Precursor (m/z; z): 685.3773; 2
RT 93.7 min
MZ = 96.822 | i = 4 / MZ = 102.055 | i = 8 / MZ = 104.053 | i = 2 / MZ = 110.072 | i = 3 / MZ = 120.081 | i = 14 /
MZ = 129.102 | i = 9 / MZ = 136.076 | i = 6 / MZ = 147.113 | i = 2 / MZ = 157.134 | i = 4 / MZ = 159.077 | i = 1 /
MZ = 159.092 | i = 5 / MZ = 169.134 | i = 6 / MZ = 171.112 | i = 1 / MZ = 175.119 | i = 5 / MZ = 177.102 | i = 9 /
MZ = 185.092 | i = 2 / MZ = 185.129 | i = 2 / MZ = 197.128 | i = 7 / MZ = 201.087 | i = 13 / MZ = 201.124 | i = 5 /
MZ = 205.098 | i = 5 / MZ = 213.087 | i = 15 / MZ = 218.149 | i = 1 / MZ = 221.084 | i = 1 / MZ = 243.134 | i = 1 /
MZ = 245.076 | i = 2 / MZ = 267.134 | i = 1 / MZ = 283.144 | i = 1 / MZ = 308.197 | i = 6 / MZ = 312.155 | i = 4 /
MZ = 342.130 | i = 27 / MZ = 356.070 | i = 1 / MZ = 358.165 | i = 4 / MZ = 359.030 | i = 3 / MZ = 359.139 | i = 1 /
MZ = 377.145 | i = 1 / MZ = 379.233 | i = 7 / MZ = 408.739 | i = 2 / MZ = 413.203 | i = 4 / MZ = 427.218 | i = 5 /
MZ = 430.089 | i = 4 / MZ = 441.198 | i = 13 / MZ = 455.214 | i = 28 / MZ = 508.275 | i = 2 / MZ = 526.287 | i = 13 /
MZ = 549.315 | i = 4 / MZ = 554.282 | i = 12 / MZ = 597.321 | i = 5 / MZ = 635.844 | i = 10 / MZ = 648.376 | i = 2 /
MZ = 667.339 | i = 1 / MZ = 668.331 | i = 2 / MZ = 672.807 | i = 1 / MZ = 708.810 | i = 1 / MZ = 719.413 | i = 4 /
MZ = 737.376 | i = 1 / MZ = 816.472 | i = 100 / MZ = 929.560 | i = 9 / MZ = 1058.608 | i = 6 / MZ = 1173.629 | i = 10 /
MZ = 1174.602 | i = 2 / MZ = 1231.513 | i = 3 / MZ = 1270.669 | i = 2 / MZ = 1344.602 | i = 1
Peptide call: VPDELPAVNFLR
Confidence in the match: confident, 99%
Monoisotopic mass: 1368.7402 Da
Precursor error: -0.1 ppm
Bond coverage: 9 of 11
Neutral mass: 1368.740 Da
Residues the ladder does not order: N9-L11
Fragment assignments: {"102.055": "immonium E", "120.081": "immonium F", "169.134": "a2", "171.112": "internal-AV", "175.119": "y1", "185.092": "internal-PD-CO", "197.128": "b2", "213.087": "internal-PD", "243.134": "internal-EL", "245.076": "internal-DE", "312.155": "b3", "342.130": "internal-PDE", "408.739": "y7 2+", "413.203": "a4", "441.198": "b4", "455.214": "internal-PDEL", "526.287": "a5", "549.315": "y4", "554.282": "b5", "635.844": "y11 2+", "648.376": "y5", "719.413": "y6", "816.472": "y7", "929.560": "y8", "1058.608": "y9", "1173.629": "y10", "1270.669": "y11"}

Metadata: This one is from Escherichia coli. Conditions of this sample: strain: K-12; material: cell pellet; medium: M9 minimal medium with glucose. Proteins were proteolysed with trypsin. Run on Q Exactive Plus, fragmented with HCD.